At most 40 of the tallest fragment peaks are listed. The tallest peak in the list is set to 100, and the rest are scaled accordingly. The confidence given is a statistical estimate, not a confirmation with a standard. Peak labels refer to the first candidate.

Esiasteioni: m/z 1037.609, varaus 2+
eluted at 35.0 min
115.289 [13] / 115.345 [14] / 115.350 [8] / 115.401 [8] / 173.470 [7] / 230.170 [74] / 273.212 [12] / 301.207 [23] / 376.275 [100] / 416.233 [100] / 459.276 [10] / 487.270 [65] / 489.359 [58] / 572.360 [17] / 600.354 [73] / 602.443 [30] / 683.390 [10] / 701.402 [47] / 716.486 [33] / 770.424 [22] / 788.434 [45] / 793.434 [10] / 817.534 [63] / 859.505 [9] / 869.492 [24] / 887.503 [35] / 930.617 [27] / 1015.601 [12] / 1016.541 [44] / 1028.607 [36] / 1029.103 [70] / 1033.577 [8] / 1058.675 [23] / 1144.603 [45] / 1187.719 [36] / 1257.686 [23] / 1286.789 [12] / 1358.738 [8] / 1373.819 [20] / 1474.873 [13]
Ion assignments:
mz,ion
376.275,y1+ +K(tmt)
489.359,y2+ +L
602.443,y3+ +L
716.486,y4+ +N
817.534,y5+ +T
930.617,y6+ +I
1058.675,y7+ +Q
1187.719,y8+ +E
1286.789,y9+ +V
1373.819,y10+ +S
1474.873,y11+ +T
301.207,b1+ +(tmt)-A
416.233,b2+ +D
487.270,b3+ +A
600.354,b4+ +L
701.402,b5+ +T
788.434,b6+ +S
887.503,b7+ +V
1016.541,b8+ +E
1144.603,b9+ +Q
1257.686,b10+ +I
1358.738,b11+ +T
683.390,b5-H2O+
770.424,b6-H2O+
869.492,b7-H2O+
273.212,a1+
459.276,a3+
572.360,a4+
859.505,a7+
1028.607,precursor-H2O++
1029.103,precursor-NH3++
230.170,cleaved tag
Best hit: (tmt)-ADALTSVEQITNLLK(tmt)
Est. probability: 99%
Close rivals: nothing close
PTMs: a TMT 6/10/11-plex tag on the N-terminus and a TMT 6/10/11-plex tag on K15 | Elemental formula: C86[13C]8H162N20[15N]2O29 | Monoisotopic mass: 2073.2087 Da | Share of listed intensity explained: 94% | Cleavages seen: 14 of 14 | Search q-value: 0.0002 | Protein's organism: Chaetomium thermophilum

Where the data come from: Organism of origin: Thermochaetoides thermophila. Recorded for this sample: strain: CGMCC 3.17990; material: mycelium; medium: CCM medium; time: 3 days growth; temperature: 30, 50 and 55 °C mixed in one TMT set; fraction: 15. The sample was digested using trypsin. Data were collected with HCD fragmentation on Q Exactive Plus.